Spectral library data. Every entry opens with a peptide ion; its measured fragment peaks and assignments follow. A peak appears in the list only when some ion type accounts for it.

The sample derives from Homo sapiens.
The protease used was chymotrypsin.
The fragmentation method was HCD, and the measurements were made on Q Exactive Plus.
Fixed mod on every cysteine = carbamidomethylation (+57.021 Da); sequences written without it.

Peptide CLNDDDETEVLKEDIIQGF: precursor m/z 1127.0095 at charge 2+
101.071	13	immonium Q
120.081	35	immonium F
133.043	19	a1
166.086	56	y1
186.087	16	internal QG
201.123	7	internal EV-CO
223.107	10	y2
229.119	9	internal EV
230.077	8	internal ND
242.149	42	internal IQ
246.127	100	a2
274.121	49	b2
299.171	8	internal IQG
333.155	78	y3-H2O
334.141	18	y3-NH3
342.204	6	internal EVL
351.166	38	y3
358.160	9	internal EDI
373.171	9	internal KED
388.164	26	b3
460.130	8	internal NDDD
464.250	13	y4
486.256	23	internal LKED
503.190	16	b4
618.218	14	b5
733.239	9	b6
838.850	22	b14++
845.256	7	b7-NH3
949.498	24	y8
1062.583	19	y9
1074.370	7	b9-H2O
1092.368	8	b9
1161.642	11	y10
1304.533	7	b11
1391.740	7	y12
1676.707	9	b14
Probability: 0.99

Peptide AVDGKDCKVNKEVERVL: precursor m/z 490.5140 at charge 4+
102.055	5	immonium E
132.102	12	y1
143.118	100	a2
171.113	19	b2
186.124	6	internal GK
301.150	5	internal DGK
416.178	7	internal DGKD
436.760	6	y7++
458.589	11	y11+++
493.782	5	y8++
516.316	12	y4
539.627	4	y13+++
543.317	5	y9++
558.638	31	y14+++
586.284	9	b6
596.981	89	y15+++
615.384	28	y5
630.003	17	y16+++
687.381	11	y11++
736.381	4	y12-NH3++
744.425	23	y6
744.894	19	y12++
872.521	6	y7
986.557	6	y8
Probability: 0.99

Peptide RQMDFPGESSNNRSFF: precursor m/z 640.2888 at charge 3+
101.071	8	immonium Q
102.055	19	immonium E
104.053	11	immonium M
120.081	100	immonium F
155.081	13	internal PG
166.086	59	y1
284.123	19	internal PGE
313.154	6	y2
531.233	54	b4
612.267	6	y11-H2O++
621.280	6	y11++
670.326	7	y5
678.301	70	b5
784.373	16	y6
794.840	6	b14-H2O++
795.345	7	b14-NH3++
803.862	11	b14++
832.372	20	b7
871.401	14	y7
877.386	15	b15++
958.434	26	y8
961.417	12	b8
1087.470	5	y9
1144.501	10	y10
Probability: 0.99

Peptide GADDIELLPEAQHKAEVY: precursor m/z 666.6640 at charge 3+
101.071	50	a2
129.066	51	b2
136.075	12	immonium Y
182.081	22	y1
244.092	29	b3
281.149	9	y2
298.140	11	internal PEA
344.144	10	internal DDI
356.218	20	internal IEL
358.160	16	internal DIE
359.119	46	b4
426.197	15	internal PEAQ
444.209	23	a5
471.245	10	internal DIEL
472.199	12	b5
473.186	15	internal DDIE
586.289	100	y10++
609.328	10	y5
642.832	26	y11++
691.352	12	internal PEAQHK
699.372	15	y12++
746.380	12	y6
763.895	18	y13++
764.397	24	y13++ iso1
945.471	10	y8
1171.572	67	y10
Probability: 0.99